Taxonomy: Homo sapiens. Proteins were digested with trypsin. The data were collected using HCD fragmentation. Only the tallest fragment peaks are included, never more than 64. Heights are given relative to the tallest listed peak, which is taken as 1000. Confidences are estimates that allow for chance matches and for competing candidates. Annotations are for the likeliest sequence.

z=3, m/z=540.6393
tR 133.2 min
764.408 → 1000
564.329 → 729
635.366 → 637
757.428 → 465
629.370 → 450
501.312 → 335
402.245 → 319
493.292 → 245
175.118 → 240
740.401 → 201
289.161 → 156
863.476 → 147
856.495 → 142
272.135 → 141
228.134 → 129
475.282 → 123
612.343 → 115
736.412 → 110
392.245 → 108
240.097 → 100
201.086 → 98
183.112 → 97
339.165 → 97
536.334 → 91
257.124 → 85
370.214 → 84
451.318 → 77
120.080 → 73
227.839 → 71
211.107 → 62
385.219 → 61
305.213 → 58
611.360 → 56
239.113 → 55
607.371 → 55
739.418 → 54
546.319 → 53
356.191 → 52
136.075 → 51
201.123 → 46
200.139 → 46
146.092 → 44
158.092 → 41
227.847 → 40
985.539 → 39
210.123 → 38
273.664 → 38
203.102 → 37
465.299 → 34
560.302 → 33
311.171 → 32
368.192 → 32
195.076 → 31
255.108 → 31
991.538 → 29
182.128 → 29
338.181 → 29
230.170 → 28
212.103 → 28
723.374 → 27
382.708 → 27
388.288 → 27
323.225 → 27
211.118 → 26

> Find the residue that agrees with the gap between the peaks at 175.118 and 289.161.
A difference of 114.043 is observed; it matches asparagine (N), residue mass 114.043.

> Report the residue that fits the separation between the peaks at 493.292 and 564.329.
Observed 71.037, residue mass 71.037, matched to alanine (A).

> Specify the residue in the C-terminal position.
Arginine, written R.

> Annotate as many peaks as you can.
m/z 175.118: y1
m/z 289.161: y2
m/z 402.245: y3
m/z 501.312: y4
m/z 629.370: y5
m/z 757.428: y6
m/z 856.495: y7
m/z 985.539: y8
m/z 392.245: b1
m/z 493.292: b2
m/z 564.329: b3
m/z 635.366: b4
m/z 764.408: b5
m/z 863.476: b6
m/z 991.538: b7
m/z 158.092: y1-NH3
m/z 272.135: y2-NH3
m/z 385.219: y3-NH3
m/z 612.343: y5-NH3
m/z 740.401: y6-NH3
m/z 475.282: b2-H2O
m/z 546.319: b3-H2O
m/z 465.299: a2
m/z 536.334: a3
m/z 607.371: a4
m/z 736.412: a5
m/z 200.139: internal VQ-CO
m/z 201.086: internal AE
m/z 228.134: internal VQ
m/z 257.124: internal QQ
m/z 356.191: internal VQQ
m/z 305.213: tag ion

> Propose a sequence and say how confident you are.
(+304.21)-STAAEVQQVLNR (prob. 99%)

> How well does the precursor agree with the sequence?
-0.2 ppm, based on a calculated m/z of 540.6394.

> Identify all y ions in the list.
y1, y2, y3, y4, y5, y6, y7 and y8.

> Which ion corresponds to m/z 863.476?
It is b6 at m/z 863.476: the first 6 residues (STAAEV), charge 1+.